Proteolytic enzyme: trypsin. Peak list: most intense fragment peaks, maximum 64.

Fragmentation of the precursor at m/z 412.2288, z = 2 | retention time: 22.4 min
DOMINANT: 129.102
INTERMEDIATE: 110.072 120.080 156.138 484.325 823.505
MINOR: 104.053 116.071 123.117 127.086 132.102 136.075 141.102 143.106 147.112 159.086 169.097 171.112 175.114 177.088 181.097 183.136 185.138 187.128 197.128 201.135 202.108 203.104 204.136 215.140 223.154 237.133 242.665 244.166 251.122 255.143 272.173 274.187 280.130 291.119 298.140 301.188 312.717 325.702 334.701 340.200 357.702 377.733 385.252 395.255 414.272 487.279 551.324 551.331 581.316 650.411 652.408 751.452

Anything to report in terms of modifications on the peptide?
Yes. To report: acetylation on the N-terminus.

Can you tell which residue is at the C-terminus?
Lysine [K].

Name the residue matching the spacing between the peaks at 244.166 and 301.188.
The two peaks differ by 57.022; this matches glycine (G), residue mass 57.021.

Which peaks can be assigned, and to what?
104.053: imm(M), 110.072: imm(H), 129.102: y1-H2O, 147.112: y1, 244.166: y2, 301.188: y3, 325.702: y6^2, 414.272: y4, 551.331: y5

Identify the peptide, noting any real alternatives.
[Acetyl]-MVHLGPK
How sure: confident

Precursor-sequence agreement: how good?
Compared with the calculated m/z (412.2284), the error amounts to +1.0 ppm.

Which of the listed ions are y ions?
y1, y2, y3, y4, y5 and y6.